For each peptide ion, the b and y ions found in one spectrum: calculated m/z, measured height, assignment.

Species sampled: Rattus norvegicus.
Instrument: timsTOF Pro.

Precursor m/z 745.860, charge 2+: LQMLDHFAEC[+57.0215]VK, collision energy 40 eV
- 242.150 ... 999 b2
- 406.212 ... 474 y3
- 535.254 ... 258 y4
- 738.360 ... 659 b6
- 753.360 ... 474 y6
- 885.429 ... 773 b7
- 890.419 ... 834 y7
- 1005.446 ... 278 y8
- 1085.508 ... 206 b9
- 1118.530 ... 412 y9
- 1249.570 ... 206 y10
- 1344.608 ... 268 b11

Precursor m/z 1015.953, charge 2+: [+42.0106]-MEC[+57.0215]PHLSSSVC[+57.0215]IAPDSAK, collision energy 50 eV
- 303.101 ... 436 b2
- 517.262 ... 287 y5
- 588.299 ... 413 y6
- 697.243 ... 528 b5
- 810.327 ... 379 b6
- 861.413 ... 390 y8
- 960.482 ... 344 y9
- 984.391 ... 999 b8
- 1047.514 ... 896 y10
- 1170.492 ... 482 b10
- 1514.644 ... 230 b13

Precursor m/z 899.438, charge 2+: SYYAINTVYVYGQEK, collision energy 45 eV
- 251.103 ... 460 b2
- 414.166 ... 797 b3
- 461.235 ... 423 y4
- 485.203 ... 999 b4
- 598.287 ... 288 b5
- 624.299 ... 509 y5
- 723.367 ... 313 y6
- 886.430 ... 417 y7
- 985.499 ... 276 y8
- 1086.547 ... 178 y9
- 1200.589 ... 460 y10
- 1313.674 ... 325 y11
- 1384.711 ... 368 y12

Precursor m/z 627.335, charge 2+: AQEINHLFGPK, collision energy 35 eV
- 200.103 ... 410 b2
- 244.166 ... 325 y2
- 301.187 ... 550 y3
- 329.146 ... 638 b3
- 442.230 ... 231 b4
- 448.255 ... 530 y4
- 556.273 ... 133 b5
- 561.340 ... 335 y5
- 693.331 ... 244 b6
- 698.398 ... 439 y6
- 806.416 ... 407 b7
- 812.441 ... 999 y7
- 925.525 ... 862 y8
- 953.484 ... 208 b8
- 1010.505 ... 130 b9
- 1054.568 ... 667 y9
- 1182.627 ... 81 y10

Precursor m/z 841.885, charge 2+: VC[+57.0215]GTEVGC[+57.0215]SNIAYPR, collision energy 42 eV
- 260.106 ... 539 b2
- 272.172 ... 707 y2
- 317.128 ... 443 b3
- 418.175 ... 556 b4
- 435.235 ... 909 y3
- 506.272 ... 870 y4
- 547.218 ... 999 b5
- 619.356 ... 825 y5
- 646.286 ... 752 b6
- 703.308 ... 573 b7
- 733.399 ... 264 y6
- 820.431 ... 595 y7
- 863.339 ... 556 b8
- 950.371 ... 320 b9
- 980.462 ... 573 y8
- 1037.483 ... 758 y9
- 1064.414 ... 460 b10
- 1136.552 ... 544 y10
- 1177.498 ... 112 b11
- 1248.535 ... 168 b12
- 1265.594 ... 342 y11
- 1366.642 ... 292 y12
- 1411.598 ... 253 b13
- 1423.663 ... 202 y13

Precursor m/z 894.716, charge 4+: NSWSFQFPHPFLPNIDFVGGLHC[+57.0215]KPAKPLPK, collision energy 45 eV
- 244.166 ... 902 y2
- 357.250 ... 620 y3
- 454.302 ... 703 y4
- 519.810 ... 523 y9^2
- 582.397 ... 344 y5
- 588.340 ... 689 y10^2
- 644.882 ... 303 y11^2
- 673.392 ... 737 y12^2
- 701.903 ... 999 y13^2
- 744.857 ... 310 b12^2
- 750.321 ... 344 b6
- 750.487 ... 682 y7
- 878.582 ... 606 y8
- 1038.613 ... 854 y9
- 1144.550 ... 448 b20^2
- 1175.672 ... 523 y10
- 1402.799 ... 165 y13

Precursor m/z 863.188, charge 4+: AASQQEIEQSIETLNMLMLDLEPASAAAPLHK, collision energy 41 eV
- 486.231 ... 423 b5
- 494.309 ... 492 y4
- 565.346 ... 730 y5
- 602.838 ... 277 y12^2
- 615.273 ... 184 b6
- 636.383 ... 138 y6
- 707.420 ... 346 y7
- 728.357 ... 446 b7
- 782.414 ... 407 y15^2
- 794.452 ... 369 y8
- 838.956 ... 738 y16^2
- 857.400 ... 584 b8
- 865.489 ... 699 y9
- 904.476 ... 446 y17^2
- 961.497 ... 645 y18^2
- 962.542 ... 530 y10
- 985.458 ... 546 b9
- 1068.563 ... 930 y20^2
- 1072.491 ... 246 b10
- 1091.584 ... 307 y11
- 1133.084 ... 999 y21^2
- 1204.668 ... 492 y12
- 1432.779 ... 323 y14

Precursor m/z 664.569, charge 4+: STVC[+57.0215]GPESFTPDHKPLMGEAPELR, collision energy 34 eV
- 288.155 ... 432 b3
- 288.203 ... 594 y2
- 448.186 ... 765 b4
- 514.298 ... 747 y4
- 556.792 ... 846 y10^2
- 585.336 ... 513 y5
- 602.260 ... 657 b6
- 620.840 ... 423 y11^2
- 689.369 ... 423 y12^2
- 714.378 ... 630 y6
- 731.303 ... 657 b7
- 746.882 ... 522 y13^2
- 771.400 ... 720 y7
- 795.409 ... 585 y14^2
- 818.335 ... 648 b8
- 845.933 ... 468 y15^2
- 919.467 ... 531 y16^2
- 962.983 ... 558 y17^2
- 1015.524 ... 387 y9
- 1027.504 ... 729 y18^2
- 1076.031 ... 999 y19^2
- 1104.541 ... 783 y20^2
- 1112.577 ... 720 y10
- 1377.731 ... 333 y12

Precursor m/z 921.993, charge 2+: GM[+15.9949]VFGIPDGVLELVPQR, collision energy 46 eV
- 304.133 ... 417 b3
- 400.230 ... 999 y3
- 451.201 ... 370 b4
- 499.299 ... 137 y4
- 508.222 ... 698 b5
- 612.383 ... 89 y5
- 621.307 ... 944 b6
- 741.425 ... 452 y6
- 854.509 ... 472 y7
- 989.476 ... 342 b10
- 1010.599 ... 513 y9
- 1222.679 ... 561 y11
- 1231.603 ... 376 b12
- 1392.785 ... 274 y13
- 1443.755 ... 459 b14
- 1539.853 ... 424 y14